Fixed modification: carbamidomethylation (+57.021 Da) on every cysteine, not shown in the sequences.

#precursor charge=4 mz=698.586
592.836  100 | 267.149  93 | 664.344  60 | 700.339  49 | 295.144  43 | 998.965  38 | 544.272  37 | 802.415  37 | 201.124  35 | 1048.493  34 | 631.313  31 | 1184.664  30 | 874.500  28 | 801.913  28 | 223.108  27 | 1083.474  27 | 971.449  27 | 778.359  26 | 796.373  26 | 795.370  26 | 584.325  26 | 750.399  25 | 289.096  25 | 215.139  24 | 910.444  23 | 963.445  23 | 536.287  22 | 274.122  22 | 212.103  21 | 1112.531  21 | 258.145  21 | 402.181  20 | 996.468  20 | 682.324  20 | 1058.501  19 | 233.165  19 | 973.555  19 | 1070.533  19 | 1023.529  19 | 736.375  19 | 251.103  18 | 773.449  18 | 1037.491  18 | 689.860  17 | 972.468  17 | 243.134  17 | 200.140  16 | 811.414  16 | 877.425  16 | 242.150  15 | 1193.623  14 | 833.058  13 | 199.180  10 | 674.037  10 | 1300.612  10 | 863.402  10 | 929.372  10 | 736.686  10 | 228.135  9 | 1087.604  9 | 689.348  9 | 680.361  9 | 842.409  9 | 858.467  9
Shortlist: {"FFLCQVAGDAKDKDISW[Dioxidation]FSPNGEK": "tentative, 40%"}
Precursor neutral mass: 2790.315 Da
Fragment ions:
mz,ion
228.135,internal-VAG
258.145,y2-H2O
267.149,a2
295.144,b2
402.181,internal-LCQ
544.272,y5
631.313,y6
833.058,y22^3
877.425,y15^2
963.445,y17^2
998.965,y18^2
1048.493,y19^2
1083.474,y9
1112.531,y20^2

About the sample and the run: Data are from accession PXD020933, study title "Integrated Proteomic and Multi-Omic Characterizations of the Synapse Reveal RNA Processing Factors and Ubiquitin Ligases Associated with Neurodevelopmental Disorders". The study's record names Homo sapiens and Mus musculus. Recorded for this sample: strain: hiPSC-derived induced neurons; material: induced neurons; time: 3 weeks; extract: postsynaptic density fraction. Digested with trypsin. Instrument used: Q Exactive. Fragmentation used: HCD.